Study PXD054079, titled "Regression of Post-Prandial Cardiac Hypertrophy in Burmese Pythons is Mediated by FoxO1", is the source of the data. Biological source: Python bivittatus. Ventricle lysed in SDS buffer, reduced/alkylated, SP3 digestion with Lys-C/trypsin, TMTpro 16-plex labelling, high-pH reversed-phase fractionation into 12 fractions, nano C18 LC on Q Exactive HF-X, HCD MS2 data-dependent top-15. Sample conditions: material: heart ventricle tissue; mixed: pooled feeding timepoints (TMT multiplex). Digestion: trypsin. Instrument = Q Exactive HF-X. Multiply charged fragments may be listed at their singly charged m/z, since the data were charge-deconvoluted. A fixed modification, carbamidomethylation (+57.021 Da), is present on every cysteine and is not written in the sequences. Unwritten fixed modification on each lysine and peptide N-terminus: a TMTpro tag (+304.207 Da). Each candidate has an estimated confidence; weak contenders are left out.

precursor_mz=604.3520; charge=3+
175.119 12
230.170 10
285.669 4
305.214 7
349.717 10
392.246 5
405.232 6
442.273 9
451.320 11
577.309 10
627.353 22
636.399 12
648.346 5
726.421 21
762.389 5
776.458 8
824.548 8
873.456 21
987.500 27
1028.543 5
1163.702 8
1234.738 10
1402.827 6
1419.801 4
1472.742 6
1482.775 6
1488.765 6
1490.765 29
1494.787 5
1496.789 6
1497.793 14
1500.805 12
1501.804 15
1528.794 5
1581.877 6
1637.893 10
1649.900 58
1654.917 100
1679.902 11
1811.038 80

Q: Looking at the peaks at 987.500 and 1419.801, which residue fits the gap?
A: The distance between the peaks is 432.301, which fits the residue mass of lysine (K) with a TMTpro tag, 432.302.

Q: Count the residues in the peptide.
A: 11 residues in total.

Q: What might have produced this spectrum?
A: SKPQNAPAAYR (prob. 0.99)

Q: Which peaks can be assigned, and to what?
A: {"y1": 175.119, "intact tag": 305.214, "b1": 392.246, "y5": 577.309, "y6": 648.346, "y7": 762.389, "b2": 824.548, "y9": 987.500, "b5": 1163.702, "b6": 1234.738, "b8": 1402.827, "y10": 1419.801, "precursor": 1811.038}

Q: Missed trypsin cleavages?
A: No missed cleavages.

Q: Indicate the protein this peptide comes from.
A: Cation-dependent mannose-6-phosphate receptor (M6PR, A0A9F2Q4G8), residues 253 to 263.